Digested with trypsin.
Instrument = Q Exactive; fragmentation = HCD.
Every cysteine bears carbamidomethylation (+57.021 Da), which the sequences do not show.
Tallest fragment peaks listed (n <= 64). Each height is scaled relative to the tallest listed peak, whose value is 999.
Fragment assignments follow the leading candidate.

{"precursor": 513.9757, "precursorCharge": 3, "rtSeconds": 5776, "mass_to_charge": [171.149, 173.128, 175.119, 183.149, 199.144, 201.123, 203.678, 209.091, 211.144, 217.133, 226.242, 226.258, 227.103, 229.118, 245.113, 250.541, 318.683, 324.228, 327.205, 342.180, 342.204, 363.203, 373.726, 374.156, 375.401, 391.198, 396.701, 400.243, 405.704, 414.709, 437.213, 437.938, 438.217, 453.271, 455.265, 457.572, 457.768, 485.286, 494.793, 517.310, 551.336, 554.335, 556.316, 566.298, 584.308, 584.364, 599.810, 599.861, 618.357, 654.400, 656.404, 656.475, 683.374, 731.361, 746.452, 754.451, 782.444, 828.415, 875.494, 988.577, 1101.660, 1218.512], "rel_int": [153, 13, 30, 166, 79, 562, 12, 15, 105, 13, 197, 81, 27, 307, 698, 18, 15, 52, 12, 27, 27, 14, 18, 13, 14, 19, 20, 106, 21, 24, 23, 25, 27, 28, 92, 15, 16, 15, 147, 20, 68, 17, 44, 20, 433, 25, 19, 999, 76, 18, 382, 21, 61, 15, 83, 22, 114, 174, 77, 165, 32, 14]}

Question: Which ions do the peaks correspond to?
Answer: y1 = 175.119; y4 = 517.310; y5 = 618.357; y6 = 746.452; y6 2+ = 373.726; y7 = 875.494; y8 = 988.577; y8 2+ = 494.793; y9 = 1101.660; y9 2+ = 551.336; y10 2+ = 599.861; y10 3+ = 400.243; y11 2+ = 656.404; y11 3+ = 437.938; b2 = 229.118; b3 = 342.204; b8-NH3 2+ = 453.271; a2 = 201.123; int IP-CO = 183.149; int IP = 211.144; int IIP = 324.228

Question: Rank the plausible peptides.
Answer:
#1 DIIPILEKTTQLR 99%